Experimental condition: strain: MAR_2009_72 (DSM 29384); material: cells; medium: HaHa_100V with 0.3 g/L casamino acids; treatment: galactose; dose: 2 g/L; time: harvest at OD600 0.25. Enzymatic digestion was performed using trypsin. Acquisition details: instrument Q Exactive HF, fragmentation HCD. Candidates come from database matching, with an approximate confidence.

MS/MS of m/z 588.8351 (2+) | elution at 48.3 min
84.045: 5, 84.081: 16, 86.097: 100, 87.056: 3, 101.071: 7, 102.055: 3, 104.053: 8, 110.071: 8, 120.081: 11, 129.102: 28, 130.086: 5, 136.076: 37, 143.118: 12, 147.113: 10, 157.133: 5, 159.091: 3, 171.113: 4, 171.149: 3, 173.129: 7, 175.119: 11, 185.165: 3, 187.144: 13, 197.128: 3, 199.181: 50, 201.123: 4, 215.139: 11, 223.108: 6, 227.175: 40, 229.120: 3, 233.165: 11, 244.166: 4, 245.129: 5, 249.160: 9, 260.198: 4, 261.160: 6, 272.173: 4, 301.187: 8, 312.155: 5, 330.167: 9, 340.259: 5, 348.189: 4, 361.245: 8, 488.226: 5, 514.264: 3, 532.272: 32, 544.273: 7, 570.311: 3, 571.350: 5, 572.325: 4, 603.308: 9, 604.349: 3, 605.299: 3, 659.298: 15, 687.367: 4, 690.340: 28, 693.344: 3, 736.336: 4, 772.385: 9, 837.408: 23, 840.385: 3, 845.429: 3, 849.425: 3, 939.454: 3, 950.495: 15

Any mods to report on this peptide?
Negative.

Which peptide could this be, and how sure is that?
#1 LIIFSAPSGSGK	0.99

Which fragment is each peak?
86.10 -> L/I immonium | 199.18 -> a(2)+ | 227.18 -> b(2)+ | 532.27 -> y(6)+ | 690.34 -> y(8)+ | 129.10 -> y(1)-H2O+ | 837.41 -> y(9)+ | 84.08 -> K-NH3 immonium | 950.50 -> y(10)+ | 233.17 -> IF-CO internal | 120.08 -> F immonium | 147.11 -> y(1)+ | 603.31 -> y(7)+ | 261.16 -> IF internal | 340.26 -> b(3)+ | 130.09 -> y(1)-NH3+ | 348.19 -> y(4)+ | 514.26 -> y(6)-H2O+

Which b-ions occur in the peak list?
b2 and b3.

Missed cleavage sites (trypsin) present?
No site was missed.